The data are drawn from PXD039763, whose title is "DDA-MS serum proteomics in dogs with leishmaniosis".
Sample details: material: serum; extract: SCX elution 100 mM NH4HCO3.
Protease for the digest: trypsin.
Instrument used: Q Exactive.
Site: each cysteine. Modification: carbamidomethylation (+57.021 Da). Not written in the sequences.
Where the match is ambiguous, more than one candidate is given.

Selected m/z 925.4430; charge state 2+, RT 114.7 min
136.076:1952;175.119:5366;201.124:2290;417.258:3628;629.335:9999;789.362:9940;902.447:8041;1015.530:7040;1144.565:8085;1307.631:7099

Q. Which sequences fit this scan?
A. ADLDQYELLCPDNKR
Estimated confidence: 0.99

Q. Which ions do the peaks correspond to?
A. {"175.12": "y1 +R", "417.26": "y3 +NK", "629.34": "y5 +PD", "789.36": "y6 +C", "902.45": "y7 +L", "1015.53": "y8 +L", "1144.57": "y9 +E", "1307.63": "y10 +Y", "136.08": "Y immonium"}

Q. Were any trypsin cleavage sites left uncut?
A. 1 found, after K14.

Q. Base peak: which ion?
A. The ion observed at m/z 629.335 is y5. It represents the last 5 residues (PDNKR), charge 1+.